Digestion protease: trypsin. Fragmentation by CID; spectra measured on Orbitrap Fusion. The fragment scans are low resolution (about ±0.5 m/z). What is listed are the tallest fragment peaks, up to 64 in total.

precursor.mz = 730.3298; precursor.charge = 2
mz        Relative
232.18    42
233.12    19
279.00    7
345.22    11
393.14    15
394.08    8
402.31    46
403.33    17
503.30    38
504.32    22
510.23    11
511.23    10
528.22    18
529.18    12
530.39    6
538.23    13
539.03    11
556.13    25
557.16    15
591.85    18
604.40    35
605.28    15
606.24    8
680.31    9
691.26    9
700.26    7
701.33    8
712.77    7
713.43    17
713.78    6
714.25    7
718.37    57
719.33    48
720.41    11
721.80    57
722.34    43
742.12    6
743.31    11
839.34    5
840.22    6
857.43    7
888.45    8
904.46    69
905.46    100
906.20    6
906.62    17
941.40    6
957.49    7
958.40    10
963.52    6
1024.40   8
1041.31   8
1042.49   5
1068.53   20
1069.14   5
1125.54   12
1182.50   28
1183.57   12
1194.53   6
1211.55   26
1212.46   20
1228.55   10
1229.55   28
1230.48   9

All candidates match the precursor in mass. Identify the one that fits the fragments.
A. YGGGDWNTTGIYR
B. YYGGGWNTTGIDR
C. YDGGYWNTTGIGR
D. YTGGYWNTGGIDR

Option C: YDGGYWNTTGIGR. Count of matched b and y ions: 3 for A, 3 for B, 13 for C and 1 for D.

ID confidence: secure, 99%
Marked peaks:
- y2, 232.18
- b2, 279.00
- y3, 345.22
- b4, 393.14
- y4, 402.31
- y4 isotope, 403.33
- y5, 503.30
- a5, 528.22
- b5-18, 538.23
- b5, 556.13
- y6, 604.40
- y6 isotope, 605.28
- y7-18, 700.26
- y7-17, 701.33
- y7, 718.37
- parent-18^2, 721.80
- b7-17, 839.34
- y8, 904.46
- b8, 957.49
- b9-17, 1041.31
- b9-17 isotope, 1042.49
- b11-17, 1211.55
- b11-17 isotope, 1212.46
- b11, 1228.55